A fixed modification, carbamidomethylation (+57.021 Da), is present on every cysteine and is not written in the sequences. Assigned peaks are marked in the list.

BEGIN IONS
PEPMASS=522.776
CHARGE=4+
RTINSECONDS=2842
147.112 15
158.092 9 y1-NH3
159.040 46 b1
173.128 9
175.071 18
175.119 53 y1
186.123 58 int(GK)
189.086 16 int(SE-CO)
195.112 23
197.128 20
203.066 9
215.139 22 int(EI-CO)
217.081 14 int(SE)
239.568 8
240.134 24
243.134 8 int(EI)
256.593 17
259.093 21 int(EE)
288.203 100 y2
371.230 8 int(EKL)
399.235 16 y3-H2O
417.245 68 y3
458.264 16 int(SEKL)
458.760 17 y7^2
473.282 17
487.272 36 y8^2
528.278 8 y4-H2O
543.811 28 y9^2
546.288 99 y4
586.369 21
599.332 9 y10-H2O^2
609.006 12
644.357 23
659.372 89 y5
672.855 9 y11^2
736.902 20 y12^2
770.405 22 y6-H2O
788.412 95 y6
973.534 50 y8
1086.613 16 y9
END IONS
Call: (+43.01)-DSEKLKEEIGKELEELR (prob. 0.99)
Molecular formula: C88H150N24O34 | Explained intensity: 82% | Backbone bonds with an ion: 12 of 16 | Protein: Apolipoprotein A-IV (APOA4, P06727) | Residues: 94-110 | Species: Homo sapiens

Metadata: The sample comes from Homo sapiens. Conditions of this sample: material: lung tissue; clinical group: lung squamous cell carcinoma tumor; method: label-free LC-MS/MS, Q Exactive, basic reversed-phase fractionation; fraction: bRPLC fraction 07. The protease here was trypsin. Fragmentation = HCD.